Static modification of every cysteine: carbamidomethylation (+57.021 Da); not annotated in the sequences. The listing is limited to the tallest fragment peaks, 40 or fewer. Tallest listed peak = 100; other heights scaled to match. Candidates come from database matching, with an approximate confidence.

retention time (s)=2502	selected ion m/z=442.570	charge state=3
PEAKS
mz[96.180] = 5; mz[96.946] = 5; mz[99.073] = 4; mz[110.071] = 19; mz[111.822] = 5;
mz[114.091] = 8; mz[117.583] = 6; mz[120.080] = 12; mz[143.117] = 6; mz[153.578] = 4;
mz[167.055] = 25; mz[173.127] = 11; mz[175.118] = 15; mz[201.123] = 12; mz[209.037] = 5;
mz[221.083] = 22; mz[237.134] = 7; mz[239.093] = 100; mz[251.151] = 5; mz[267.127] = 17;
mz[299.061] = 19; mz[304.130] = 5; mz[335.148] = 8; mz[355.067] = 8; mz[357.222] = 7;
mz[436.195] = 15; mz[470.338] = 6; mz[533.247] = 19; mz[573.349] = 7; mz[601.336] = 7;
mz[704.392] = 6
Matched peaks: 175.118 (y1 +R); 335.148 (y2 +C); 436.195 (y3 +T); 533.247 (y4 +P); 267.127 (y4^2); 143.117 (a2); 110.071 (immonium H)
Call: GLLHSLTAPTCR [good, 90%]
Modified residues: only the fixed ones; Elemental formula: C56H96N18O17S; Explained intensity: 24%; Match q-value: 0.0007; Source protein: Putative CRISPR-associated protein Cas8a1/Csx13 (NITMOv2_1505, A0A0K2GAE4); Species: Nitrospira moscoviensis; Neutral mass: 1324.688 Da; Order not shown by the fragments: G1-A8

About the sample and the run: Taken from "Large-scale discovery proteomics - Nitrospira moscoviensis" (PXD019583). The specimen is from Nitrospira moscoviensis. Sample conditions: run type: fraction series; strain: M-1; genome: NZ_CP011801.1; material: cells; medium: NOB mineral salts medium with nitrite; setting: membrane bioreactor, steady state; extract: soluble protein fraction, high pH reversed-phase fractionated; fraction: high pH fraction 7. The proteins had been digested by trypsin. These spectra were measured on Q Exactive.